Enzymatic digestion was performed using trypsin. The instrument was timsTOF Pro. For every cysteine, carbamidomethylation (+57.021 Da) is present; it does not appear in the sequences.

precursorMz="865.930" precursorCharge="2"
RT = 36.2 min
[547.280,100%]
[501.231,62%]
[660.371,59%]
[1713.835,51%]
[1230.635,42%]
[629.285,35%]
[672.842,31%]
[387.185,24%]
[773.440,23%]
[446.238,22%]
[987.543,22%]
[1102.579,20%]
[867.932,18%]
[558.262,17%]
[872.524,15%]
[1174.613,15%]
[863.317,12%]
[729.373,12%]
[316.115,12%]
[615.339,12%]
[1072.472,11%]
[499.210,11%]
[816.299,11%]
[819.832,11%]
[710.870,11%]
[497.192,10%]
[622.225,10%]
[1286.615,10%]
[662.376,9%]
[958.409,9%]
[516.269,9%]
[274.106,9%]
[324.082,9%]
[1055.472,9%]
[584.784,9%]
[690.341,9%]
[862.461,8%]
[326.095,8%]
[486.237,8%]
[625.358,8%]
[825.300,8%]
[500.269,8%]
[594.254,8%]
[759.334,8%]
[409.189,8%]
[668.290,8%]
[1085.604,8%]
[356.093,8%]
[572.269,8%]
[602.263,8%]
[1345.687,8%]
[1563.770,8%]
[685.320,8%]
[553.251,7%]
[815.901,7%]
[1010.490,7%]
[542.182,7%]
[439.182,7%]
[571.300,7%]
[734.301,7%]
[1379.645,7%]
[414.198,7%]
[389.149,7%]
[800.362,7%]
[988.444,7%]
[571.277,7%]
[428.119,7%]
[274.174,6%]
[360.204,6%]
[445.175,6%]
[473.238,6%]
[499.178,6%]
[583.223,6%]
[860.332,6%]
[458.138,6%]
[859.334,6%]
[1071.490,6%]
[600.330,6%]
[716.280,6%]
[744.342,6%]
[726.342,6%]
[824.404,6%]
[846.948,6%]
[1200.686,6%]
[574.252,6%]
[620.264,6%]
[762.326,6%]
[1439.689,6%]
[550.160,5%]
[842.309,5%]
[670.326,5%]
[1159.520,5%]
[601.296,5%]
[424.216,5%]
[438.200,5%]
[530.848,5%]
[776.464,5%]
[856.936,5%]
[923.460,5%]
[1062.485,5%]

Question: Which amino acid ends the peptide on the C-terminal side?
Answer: Arginine [R].

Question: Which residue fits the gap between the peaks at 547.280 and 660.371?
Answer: It works out to 113.091, which fits leucine or isoleucine (L/I) (residue mass 113.084).

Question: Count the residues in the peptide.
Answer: Residue count: 17.

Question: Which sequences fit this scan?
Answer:
  SGEINGADDVLITEAAR	99%

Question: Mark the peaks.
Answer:
* 446.238 = y4
* 547.280 = y5
* 660.371 = y6
* 773.440 = y7
* 872.524 = y8
* 987.543 = y9
* 1102.579 = y10
* 1230.635 = y12
* 672.842 = y13^2
* 729.373 = y14^2
* 274.106 = b3
* 387.185 = b4
* 501.231 = b5
* 558.262 = b6
* 629.285 = b7
* 859.334 = b9
* 958.409 = b10
* 1071.490 = b11
* 842.309 = b9-NH3
* 473.238 = a5
* 601.296 = a7
* 856.936 = precursor-H2O^2
* 414.198 = int(GEIN)
* 860.332 = b9 13C

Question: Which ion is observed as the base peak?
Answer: The ion at m/z 547.280 is y5, corresponding to the last 5 residues (TEAAR), charge 1+.